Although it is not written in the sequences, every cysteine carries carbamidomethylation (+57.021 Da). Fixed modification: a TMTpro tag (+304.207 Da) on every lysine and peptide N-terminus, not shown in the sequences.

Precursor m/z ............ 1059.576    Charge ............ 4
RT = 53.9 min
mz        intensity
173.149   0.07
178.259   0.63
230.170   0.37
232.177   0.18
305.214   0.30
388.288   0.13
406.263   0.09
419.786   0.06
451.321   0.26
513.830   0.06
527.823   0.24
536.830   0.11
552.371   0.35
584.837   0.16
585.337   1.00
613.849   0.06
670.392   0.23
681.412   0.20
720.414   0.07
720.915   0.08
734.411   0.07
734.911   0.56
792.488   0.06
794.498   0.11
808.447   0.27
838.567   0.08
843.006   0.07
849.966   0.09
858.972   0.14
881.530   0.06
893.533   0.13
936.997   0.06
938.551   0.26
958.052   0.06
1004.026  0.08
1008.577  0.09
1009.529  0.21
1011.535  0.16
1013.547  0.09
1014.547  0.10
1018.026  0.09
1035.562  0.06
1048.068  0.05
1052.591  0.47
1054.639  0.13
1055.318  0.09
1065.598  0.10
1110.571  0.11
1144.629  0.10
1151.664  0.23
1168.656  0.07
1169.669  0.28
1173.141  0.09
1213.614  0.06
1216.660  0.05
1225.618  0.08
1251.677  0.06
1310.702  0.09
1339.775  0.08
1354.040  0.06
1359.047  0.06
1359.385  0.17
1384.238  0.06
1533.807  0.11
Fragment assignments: whole tag at 305.214; b1 at 406.263; b2^2 at 419.786; y1 at 451.321; b4^2 at 527.823; y2 at 552.371; b5^2 at 585.337; b6^2 at 613.849; b7^2 at 670.392; y3 at 681.412; y15^3 at 734.411; b8^2 at 734.911; y9^2 at 792.488; y4 at 794.498; b9^2 at 808.447; b2 at 838.567; y10^2 at 843.006; b10-H2O^2 at 849.966; b10^2 at 858.972; y5 at 881.530; y11^2 at 893.533; b12-H2O^2 at 936.997; y6 at 938.551; y12^2 at 958.052; y13^2 at 1008.577; b14^2 at 1018.026; y7-NH3 at 1035.562; y7 at 1052.591; b4 at 1054.639; p-NH3^4 at 1055.318; y14^2 at 1065.598; b16^2 at 1110.571; y16^2 at 1144.629; y8 at 1151.664; b5 at 1169.669; y17^2 at 1173.141; y18^2 at 1216.660; b18^2 at 1225.618; y19-NH3^2 at 1251.677; y20^2 at 1310.702; b7 at 1339.775; y21^2 at 1384.238; y24^2 at 1533.807
Top hit: TKSEN(+0.98)GLEFTSSGSANTETTKVNGSLETK
P(correct): 99%
Runners-up: nothing close
Chemical formula: C156[13C]28H304N38[15N]8O65
Monoisotopic mass: 4234.2599 Da
Backbone bonds with an ion: 27 of 28
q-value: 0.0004
Source protein: Non-selective voltage-gated ion channel VDAC1 (Vdac1, Q60932)

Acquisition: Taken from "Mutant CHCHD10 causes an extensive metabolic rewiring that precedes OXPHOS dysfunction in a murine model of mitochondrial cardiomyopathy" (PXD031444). The sample derives from Mus musculus. Recorded for this sample: material: heart. Proteins were digested with trypsin. Precursors were fragmented using HCD; instrument: Orbitrap Fusion Lumos.